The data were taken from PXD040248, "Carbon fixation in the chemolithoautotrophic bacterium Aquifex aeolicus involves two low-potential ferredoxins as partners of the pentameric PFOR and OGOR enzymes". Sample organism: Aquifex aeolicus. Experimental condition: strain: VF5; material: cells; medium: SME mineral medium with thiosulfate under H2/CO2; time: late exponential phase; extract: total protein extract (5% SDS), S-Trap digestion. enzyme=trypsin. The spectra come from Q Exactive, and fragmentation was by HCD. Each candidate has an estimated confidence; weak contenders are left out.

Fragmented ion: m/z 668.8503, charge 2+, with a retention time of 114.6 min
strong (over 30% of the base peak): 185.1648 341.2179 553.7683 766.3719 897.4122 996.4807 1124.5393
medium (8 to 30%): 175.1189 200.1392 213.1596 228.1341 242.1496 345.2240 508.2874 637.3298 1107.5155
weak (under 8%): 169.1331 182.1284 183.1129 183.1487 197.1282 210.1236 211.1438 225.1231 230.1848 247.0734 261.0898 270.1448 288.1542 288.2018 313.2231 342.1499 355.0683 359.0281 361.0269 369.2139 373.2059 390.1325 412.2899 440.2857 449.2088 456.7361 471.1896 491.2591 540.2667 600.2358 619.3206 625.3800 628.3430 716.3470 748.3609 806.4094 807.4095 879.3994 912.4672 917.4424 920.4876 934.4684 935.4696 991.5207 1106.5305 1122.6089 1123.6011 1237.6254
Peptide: VLQVMEEYGLR - 99%
Calculated mass: 1335.6857 Da
Bonds covered: 10 of 10
Protein: Phosphoenolpyruvate synthase (ppsA, O67899)
Precursor neutral mass: 1335.686 Da
Stretches of unproven order: none
Peak labels: [(897.4122, "y7"), (996.4807, "y8"), (1124.5393, "y9"), (185.1648, "a2"), (766.3719, "y6"), (341.2179, "b3"), (553.7683, "y9-18(2+)"), (213.1596, "b2"), (637.3298, "y5"), (508.2874, "y4"), (1107.5155, "y9-17"), (242.1496, "internal LQ"), (200.1392, "internal QV-28"), (345.2240, "y3"), (175.1189, "y1"), (228.1341, "internal QV"), (440.2857, "b4"), (1106.5305, "y9-18"), (748.3609, "y6-18"), (1237.6254, "y10"), (261.0898, "internal ME"), (390.1325, "internal MEE"), (491.2591, "y4-17"), (449.2088, "y7(2+)"), (412.2899, "a4"), (619.3206, "y10(2+)"), (288.2018, "y2"), (879.3994, "y7-18"), (313.2231, "a3")]
Apparently also in the isolation window: VIPLPVEVDPEK (2+), giving y3 373.2059, y6 716.3470, y8 912.4672, y10 1122.6089